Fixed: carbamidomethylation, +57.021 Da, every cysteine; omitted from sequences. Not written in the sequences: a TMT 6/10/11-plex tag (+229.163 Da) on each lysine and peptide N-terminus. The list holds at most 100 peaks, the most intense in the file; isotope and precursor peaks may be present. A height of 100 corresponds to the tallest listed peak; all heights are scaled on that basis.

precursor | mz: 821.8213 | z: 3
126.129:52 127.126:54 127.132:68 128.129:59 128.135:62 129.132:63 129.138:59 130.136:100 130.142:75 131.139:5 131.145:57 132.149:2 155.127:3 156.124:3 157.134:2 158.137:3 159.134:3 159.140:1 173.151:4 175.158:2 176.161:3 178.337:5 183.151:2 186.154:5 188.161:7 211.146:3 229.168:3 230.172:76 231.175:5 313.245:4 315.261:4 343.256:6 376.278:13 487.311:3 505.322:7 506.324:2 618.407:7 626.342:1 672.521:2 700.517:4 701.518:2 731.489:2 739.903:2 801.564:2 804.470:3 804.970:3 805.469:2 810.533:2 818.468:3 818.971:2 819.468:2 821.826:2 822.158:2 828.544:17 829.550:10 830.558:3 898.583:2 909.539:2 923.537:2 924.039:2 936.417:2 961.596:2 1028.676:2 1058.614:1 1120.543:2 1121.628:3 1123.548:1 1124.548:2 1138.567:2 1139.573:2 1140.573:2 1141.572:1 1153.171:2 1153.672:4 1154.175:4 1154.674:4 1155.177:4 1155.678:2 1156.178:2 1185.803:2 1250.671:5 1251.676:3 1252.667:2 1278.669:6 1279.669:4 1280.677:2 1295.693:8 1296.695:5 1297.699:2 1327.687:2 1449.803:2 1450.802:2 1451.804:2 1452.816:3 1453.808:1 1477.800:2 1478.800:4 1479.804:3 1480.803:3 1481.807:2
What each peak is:
y1 +K: 376.28
y2 +E: 505.32
y3 +L: 618.41
y4 +L: 731.49
y5 +P: 828.54
y6 +K: 1185.80
b1 +L: 343.26
b2 +K: 700.52
b6: 1278.67
b7 2+ +K: 818.47
b9 2+ +PL: 923.54
y2-H2O: 487.31
y5-H2O: 810.53
a1: 315.26
a2: 672.52
a3: 801.56
a6: 1250.67
precursor 3+: 821.83
intact tag: 230.17
reporter ion: 126.13
reporter ion: 127.13
reporter ion: 127.13
reporter ion: 128.13
reporter ion: 128.14
reporter ion: 129.13
reporter ion: 129.14
reporter ion: 130.14
reporter ion: 130.14
reporter ion: 131.14
reporter ion: 131.15
reporter ion iso1: 132.15
intact tag iso1: 231.18
y2 iso1: 506.32
b2 iso1: 701.52
b7 2+ iso1: 818.97
b7 2+ iso2: 819.47
precursor 3+ iso1: 822.16
y5 iso1: 829.55
y5 iso2: 830.56
b9 2+ iso1: 924.04
a6 iso1: 1251.68
b6 iso1: 1279.67
b6 iso2: 1280.68
Ranked matches:
* LKECCEKPLLEK (confidence 99%)
Calculated mass: 2462.4412 Da | Error: +0.3 ppm | Share of listed intensity explained: 85% | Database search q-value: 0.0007 | Organism: Homo sapiens | Stretches of unproven order: E3-E6

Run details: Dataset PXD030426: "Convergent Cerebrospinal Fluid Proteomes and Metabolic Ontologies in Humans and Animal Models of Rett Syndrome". Organisms in this study: Homo sapiens and Rattus norvegicus. Proteolysis: trypsin. Instrument: Orbitrap Fusion Lumos (fragmentation by HCD).